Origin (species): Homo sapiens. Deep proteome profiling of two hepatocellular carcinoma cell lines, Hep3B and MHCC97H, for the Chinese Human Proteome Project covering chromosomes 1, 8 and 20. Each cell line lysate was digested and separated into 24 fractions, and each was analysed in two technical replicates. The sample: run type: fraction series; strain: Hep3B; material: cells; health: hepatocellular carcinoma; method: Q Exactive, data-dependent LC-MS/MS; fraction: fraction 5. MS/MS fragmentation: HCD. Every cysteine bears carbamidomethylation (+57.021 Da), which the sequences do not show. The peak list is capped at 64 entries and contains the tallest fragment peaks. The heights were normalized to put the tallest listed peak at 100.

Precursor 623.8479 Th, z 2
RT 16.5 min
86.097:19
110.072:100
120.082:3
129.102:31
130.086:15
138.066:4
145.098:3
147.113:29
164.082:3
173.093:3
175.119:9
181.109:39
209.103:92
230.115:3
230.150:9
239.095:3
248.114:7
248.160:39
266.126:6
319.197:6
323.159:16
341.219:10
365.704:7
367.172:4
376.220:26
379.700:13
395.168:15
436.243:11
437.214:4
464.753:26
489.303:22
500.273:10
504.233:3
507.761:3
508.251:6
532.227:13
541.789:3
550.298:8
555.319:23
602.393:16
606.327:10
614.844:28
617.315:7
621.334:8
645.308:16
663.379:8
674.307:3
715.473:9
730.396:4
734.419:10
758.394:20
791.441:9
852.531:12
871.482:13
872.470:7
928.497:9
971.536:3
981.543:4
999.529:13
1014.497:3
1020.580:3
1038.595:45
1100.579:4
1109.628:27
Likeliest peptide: HAGEHLLLGATK
Conf.: very high
Mods: none; Error: -1.4 ppm; Intensity explained: 88%; Precursor neutral mass: 1245.681 Da; Residues the ladder does not order: none
Labelled peaks: 147.113 -> y1; 248.160 -> y2; 319.197 -> y3; 376.220 -> y4; 489.303 -> y5; 602.393 -> y6; 715.473 -> y7; 852.531 -> y8; 1038.595 -> y10; 1109.628 -> y11; 555.319 -> y11²⁺; 209.103 -> b2; 266.126 -> b3; 395.168 -> b4; 532.227 -> b5; 645.308 -> b6; 323.159 -> b6²⁺; 758.394 -> b7; 379.700 -> b7²⁺; 871.482 -> b8; 436.243 -> b8²⁺; 928.497 -> b9; 464.753 -> b9²⁺; 999.529 -> b10; 500.273 -> b10²⁺; 1100.579 -> b11; 129.102 -> y1-H2O; 130.086 -> y1-NH3; 230.150 -> y2-H2O; 1020.580 -> y10-H2O; 248.114 -> b3-H2O; 541.789 -> b11-H2O²⁺; 181.109 -> a2; 367.172 -> a4; 504.233 -> a5; 617.315 -> a6; 730.396 -> a7; 971.536 -> a10; 614.844 -> prec-H2O²⁺; 145.098 -> int AT-CO; 173.093 -> int AT; 230.115 -> int GAT; 437.214 -> int GEHL; 86.097 -> imm L/I; 110.072 -> imm H